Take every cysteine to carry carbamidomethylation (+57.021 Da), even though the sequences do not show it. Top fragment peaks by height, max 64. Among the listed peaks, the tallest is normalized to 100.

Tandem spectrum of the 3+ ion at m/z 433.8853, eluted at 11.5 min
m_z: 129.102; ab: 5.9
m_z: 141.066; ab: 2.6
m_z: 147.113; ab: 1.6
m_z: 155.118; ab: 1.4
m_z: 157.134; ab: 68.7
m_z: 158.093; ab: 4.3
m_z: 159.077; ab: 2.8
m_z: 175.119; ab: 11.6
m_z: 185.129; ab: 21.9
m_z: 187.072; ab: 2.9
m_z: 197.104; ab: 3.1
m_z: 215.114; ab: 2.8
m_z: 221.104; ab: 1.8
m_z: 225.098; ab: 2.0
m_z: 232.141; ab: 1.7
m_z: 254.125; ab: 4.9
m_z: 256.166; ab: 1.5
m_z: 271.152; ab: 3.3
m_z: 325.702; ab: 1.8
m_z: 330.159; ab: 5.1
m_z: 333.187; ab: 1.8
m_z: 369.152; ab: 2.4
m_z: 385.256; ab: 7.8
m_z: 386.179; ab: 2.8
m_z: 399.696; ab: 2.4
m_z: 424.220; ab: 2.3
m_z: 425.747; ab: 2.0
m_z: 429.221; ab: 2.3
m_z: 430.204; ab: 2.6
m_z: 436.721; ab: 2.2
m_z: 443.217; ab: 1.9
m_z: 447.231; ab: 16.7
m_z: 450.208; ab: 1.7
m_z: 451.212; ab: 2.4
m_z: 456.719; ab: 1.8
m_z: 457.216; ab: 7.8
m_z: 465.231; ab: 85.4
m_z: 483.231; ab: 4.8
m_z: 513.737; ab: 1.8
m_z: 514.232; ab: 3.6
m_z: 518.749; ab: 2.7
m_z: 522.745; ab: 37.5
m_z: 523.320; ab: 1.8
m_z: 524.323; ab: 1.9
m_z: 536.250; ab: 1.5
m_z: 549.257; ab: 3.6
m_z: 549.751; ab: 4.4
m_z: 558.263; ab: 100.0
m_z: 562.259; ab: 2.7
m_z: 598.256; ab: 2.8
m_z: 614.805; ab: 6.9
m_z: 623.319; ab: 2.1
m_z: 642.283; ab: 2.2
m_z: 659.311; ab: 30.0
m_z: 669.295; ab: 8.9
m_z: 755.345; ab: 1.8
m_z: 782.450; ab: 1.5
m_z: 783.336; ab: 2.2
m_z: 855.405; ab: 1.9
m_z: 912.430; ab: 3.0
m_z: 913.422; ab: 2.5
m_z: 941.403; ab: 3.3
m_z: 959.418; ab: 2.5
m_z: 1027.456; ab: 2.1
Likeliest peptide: ALADGGRPDNTGR
Match confidence: almost certain, 99%
Calculated mass: 1298.6327 Da
Source protein: Alanine--tRNA ligase, cytoplasmic (AARS1, P49588)
Taxon: Homo sapiens
Residues whose order the peaks leave open: G6-R7
Annotated peaks: 175.119 y1, 232.141 y2, 333.187 y3, 447.231 y4, 562.259 y5, 659.311 y6, 330.159 y6++, 436.721 y8++, 465.231 y9++, 522.745 y10++, 558.263 y11++, 614.805 y12++, 185.129 b2, 256.166 b3, 158.093 y1-NH3, 215.114 y2-NH3, 429.221 y4-H2O, 430.204 y4-NH3, 642.283 y6-NH3, 399.696 y7-NH3++, 855.405 y8-NH3, 912.430 y9-NH3, 456.719 y9-NH3++, 1027.456 y10-NH3, 513.737 y10-H2O++, 514.232 y10-NH3++, 549.257 y11-H2O++, 549.751 y11-NH3++, 157.134 a2, 141.066 int TG-H2O, 159.077 int TG, 187.072 int AD, 271.152 int GGR, 386.179 int DGGR, 483.231 int RPDN

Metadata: Source species: Homo sapiens. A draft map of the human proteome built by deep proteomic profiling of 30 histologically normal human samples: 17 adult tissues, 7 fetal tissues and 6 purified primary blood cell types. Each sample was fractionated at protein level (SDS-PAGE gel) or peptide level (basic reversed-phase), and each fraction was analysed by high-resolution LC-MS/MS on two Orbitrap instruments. Sample conditions: clinical group: histologically normal; time: adult; material: monocytes; extract: basic reversed-phase peptide fractionation; method: basic reversed-phase fractionation, LTQ Orbitrap Elite; fraction: 11. The fragments were produced by HCD.